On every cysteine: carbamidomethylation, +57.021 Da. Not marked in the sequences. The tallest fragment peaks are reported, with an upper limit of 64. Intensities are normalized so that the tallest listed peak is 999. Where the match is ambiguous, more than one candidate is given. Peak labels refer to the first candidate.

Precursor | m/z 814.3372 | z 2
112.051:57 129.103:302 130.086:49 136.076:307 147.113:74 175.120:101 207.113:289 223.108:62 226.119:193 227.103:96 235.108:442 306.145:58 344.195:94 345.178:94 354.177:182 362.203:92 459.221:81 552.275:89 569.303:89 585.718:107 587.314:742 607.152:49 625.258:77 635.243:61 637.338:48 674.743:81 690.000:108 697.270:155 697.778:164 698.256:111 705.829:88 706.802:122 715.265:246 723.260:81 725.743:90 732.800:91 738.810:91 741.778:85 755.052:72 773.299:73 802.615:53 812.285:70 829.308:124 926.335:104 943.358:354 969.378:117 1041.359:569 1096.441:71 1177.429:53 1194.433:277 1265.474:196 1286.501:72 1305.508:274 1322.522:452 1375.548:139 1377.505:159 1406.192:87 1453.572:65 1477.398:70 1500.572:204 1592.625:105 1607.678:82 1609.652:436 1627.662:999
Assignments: 147.113 y1; 362.203 y3; 587.314 y5; 1322.522 y11; 732.800 y13^2+; 235.108 b2; 306.145 b3; 698.256 b6; 812.285 b7; 926.335 b8; 1041.359 b9; 129.103 y1-18; 130.086 y1-17; 344.195 y3-18; 345.178 y3-17; 569.303 y5-18; 1305.508 y11-17; 1375.548 y12-18; 1377.505 b12-17; 207.113 a2; 1627.662 precursor; 226.119 internal PQ; 354.177 internal PQQ; 136.076 immonium Y
Sequences that fit:
1) YAAPEQNNDPQQSK + a calcium ion in place of two protons (+37.947 Da) (site open)	90%
From protein: WD repeat-containing protein 36 (WDR36, Q8NI36)
Taxon: Homo sapiens
Measured neutral mass: 1626.660 Da

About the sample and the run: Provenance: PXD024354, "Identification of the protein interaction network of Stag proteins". Sampled organism(s): Homo sapiens. Recorded for this sample: strain: HCT116 RAD21-mAID-mClover OsTIR1; material: chromatin-bound protein immunoprecipitate. Digest: trypsin. MS instrument: Q Exactive. Where isotope peaks gave a fragment's charge, it was converted to its singly charged m/z.